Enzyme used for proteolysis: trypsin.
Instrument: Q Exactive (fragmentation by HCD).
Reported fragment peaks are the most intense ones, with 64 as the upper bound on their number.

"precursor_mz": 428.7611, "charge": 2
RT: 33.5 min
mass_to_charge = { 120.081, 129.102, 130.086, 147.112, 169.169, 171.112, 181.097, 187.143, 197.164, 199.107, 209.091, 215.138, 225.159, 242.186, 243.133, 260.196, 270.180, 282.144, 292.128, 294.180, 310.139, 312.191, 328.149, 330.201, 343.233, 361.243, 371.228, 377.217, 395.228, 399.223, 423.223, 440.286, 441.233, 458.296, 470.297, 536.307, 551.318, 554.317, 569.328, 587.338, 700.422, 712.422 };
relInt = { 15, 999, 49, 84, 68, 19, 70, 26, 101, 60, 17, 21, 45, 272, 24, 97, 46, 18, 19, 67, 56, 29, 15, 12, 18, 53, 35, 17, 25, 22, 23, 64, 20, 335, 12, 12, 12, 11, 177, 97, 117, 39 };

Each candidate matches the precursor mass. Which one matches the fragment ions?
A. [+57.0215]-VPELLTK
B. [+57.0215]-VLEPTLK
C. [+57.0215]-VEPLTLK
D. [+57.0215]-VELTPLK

B
Matching the b and y ions to the spectrum gives 3 for A, 8 for B, 4 for C and 5 for D.

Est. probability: 0.90
Ion assignments: 129.102 [a1] | 130.086 [y1-NH3] | 147.112 [y1] | 171.112 [int(PT-CO)] | 181.097 [int(PT-H2O)] | 187.143 [int(TL-CO)] | 199.107 [int(PT)] | 215.138 [int(TL)] | 242.186 [a2] | 243.133 [int(LE)] | 260.196 [y2] | 270.180 [b2] | 294.180 [int(PTL-H2O)] | 310.139 [int(EPT-H2O)] | 312.191 [int(PTL)] | 328.149 [int(EPT)] | 343.233 [y3-H2O] | 361.243 [y3] | 371.228 [a3] | 399.223 [b3] | 440.286 [y4-H2O] | 441.233 [int(LEPT)] | 458.296 [y4] | 569.328 [y5-H2O] | 587.338 [y5] | 700.422 [y6]